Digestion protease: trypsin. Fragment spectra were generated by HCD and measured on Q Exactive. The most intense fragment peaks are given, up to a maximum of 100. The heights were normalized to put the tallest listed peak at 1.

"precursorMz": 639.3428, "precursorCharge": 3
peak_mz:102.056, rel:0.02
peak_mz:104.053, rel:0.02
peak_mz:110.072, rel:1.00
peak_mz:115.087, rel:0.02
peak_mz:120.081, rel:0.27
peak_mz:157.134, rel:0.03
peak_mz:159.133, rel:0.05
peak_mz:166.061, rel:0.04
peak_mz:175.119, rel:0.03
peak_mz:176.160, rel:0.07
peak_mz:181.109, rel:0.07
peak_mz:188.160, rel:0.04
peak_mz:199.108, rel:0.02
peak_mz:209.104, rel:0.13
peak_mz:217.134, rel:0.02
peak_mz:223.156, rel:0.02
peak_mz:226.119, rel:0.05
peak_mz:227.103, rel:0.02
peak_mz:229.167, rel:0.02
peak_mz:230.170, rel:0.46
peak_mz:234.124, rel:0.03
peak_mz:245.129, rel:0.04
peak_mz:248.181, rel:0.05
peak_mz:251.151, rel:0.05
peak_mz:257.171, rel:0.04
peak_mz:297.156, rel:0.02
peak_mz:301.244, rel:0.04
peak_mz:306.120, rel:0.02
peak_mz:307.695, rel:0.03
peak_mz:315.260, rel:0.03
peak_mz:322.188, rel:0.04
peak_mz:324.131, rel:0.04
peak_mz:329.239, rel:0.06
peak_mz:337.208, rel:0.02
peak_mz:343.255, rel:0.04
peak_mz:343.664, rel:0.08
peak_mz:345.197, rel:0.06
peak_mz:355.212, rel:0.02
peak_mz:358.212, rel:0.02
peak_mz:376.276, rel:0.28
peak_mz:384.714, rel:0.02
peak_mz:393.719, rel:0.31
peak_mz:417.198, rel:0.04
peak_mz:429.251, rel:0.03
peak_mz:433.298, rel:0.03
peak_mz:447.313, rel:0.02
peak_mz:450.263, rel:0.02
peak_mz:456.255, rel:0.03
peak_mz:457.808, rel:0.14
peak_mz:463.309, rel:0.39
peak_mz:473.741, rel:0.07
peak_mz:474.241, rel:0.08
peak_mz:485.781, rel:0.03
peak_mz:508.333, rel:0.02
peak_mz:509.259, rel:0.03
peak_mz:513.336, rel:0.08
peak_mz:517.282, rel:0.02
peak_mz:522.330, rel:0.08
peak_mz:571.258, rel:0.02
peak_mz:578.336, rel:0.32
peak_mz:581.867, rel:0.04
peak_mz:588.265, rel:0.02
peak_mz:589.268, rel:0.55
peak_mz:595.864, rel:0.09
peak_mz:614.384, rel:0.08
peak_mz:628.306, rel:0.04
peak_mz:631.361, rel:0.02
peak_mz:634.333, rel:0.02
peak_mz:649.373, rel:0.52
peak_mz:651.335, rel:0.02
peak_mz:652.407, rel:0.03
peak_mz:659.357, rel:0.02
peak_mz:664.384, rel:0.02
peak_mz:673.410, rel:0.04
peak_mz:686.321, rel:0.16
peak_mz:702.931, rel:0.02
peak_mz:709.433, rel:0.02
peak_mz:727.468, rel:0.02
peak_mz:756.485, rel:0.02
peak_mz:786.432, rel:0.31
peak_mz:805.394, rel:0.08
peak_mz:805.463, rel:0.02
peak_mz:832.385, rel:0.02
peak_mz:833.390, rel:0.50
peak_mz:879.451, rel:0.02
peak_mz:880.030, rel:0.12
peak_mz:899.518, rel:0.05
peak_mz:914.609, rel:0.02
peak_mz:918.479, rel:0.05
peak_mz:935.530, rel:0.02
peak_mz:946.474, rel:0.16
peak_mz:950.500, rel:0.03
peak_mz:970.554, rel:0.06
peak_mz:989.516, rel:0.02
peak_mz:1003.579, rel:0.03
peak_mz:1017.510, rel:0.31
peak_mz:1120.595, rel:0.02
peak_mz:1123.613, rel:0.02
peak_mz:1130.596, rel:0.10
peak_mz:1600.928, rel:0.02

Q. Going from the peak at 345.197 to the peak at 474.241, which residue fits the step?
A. The distance between the peaks is 129.044, which fits the residue mass of glutamate (E), 129.043.

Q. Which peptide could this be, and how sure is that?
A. (tmt)-DEDPFIAIHADSK(tmt)
Assignment confidence: confident

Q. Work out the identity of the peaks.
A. 102.06 [imm(E)], 110.07 [imm(H)], 120.08 [imm(F)], 181.11 [int(HA-CO)], 209.10 [int(HA)], 217.13 [int(PF-CO)], 223.16 [y2-H2O(2+)], 230.17 [cleaved tag], 245.13 [int(PF)], 251.15 [int(IH)], 322.19 [int(AIH)], 324.13 [int(HAD)], 345.20 [b1], 358.21 [int(PFI)], 376.28 [y1], 384.71 [y5-H2O(2+)], 393.72 [y5(2+)], 429.25 [int(PFIA)], 450.26 [y6(2+)], 463.31 [y2], 474.24 [b2], 485.78 [y7(2+)], 571.26 [b3-H2O], 578.34 [y3], 589.27 [b3], 631.36 [y4-H2O], 634.33 [b9(2+)], 649.37 [y4], 664.38 [y10(2+)], 686.32 [b4], 786.43 [y5], 805.39 [a5], 833.39 [b5], 899.52 [y6], 918.48 [a6], 946.47 [b6], 970.55 [y7], 989.52 [a7], 1017.51 [b7], 1130.60 [b8]

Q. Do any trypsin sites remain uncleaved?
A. Zero missed sites.

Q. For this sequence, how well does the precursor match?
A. Error in ppm: -1.4 (calculated m/z 639.3437).